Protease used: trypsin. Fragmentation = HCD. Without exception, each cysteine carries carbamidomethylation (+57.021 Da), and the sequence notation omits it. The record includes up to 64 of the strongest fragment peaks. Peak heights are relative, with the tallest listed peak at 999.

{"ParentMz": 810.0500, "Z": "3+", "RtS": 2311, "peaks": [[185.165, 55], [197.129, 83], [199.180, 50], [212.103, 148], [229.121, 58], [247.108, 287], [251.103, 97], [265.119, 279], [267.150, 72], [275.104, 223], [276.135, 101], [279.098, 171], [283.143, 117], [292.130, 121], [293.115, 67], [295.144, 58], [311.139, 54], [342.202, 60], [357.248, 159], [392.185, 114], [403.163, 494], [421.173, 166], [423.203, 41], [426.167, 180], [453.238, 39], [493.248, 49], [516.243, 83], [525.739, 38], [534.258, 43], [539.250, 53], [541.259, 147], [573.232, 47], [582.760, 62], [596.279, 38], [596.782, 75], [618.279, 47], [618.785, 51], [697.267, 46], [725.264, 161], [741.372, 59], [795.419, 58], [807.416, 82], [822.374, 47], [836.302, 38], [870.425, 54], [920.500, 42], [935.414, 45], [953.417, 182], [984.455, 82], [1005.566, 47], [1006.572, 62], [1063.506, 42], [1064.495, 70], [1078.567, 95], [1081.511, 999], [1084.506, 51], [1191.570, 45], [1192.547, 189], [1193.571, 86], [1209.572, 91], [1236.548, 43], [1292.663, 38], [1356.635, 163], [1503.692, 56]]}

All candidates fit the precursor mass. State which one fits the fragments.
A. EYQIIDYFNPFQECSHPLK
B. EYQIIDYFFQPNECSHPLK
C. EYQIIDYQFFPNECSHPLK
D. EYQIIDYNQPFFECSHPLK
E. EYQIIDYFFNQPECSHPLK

Pick B, EYQIIDYFFQPNECSHPLK. Match counts for b and y ions: 8 for A, 12 for B, 10 for C, 7 for D and 9 for E.

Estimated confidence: secure
Marked peaks: y(9) (1081.511), b(3)-H2O (403.163), a(2) (265.119), b(2)-H2O (275.104), y(10)-NH3 (1192.547), internal DYF (426.167), internal DY (279.098), b(3) (421.173), y(11) (1356.635), internal PNECSH (725.264), y(3) (357.248), internal PN (212.103), y(9)(2+) (541.259), internal YQ (292.130), internal YF-CO (283.143), internal IDY (392.185), internal FQ (276.135), internal DY-CO (251.103), y(10) (1209.572), b(4)-H2O (516.243), y(8) (984.455), y(10)-NH3(2+) (596.782), internal FF-CO (267.150), y(9)-NH3 (1064.495), b(2) (293.115), internal IID (342.202), y(6) (741.372), internal ID (229.121), internal FF (295.144), y(12) (1503.692), y(7) (870.425), internal YF (311.139), internal IDYF (539.250), internal DYFF (573.232), y(10)-H2O (1191.570), b(4) (534.258), y(9)-H2O (1063.506), internal FFQ (423.203), y(10)-H2O(2+) (596.279)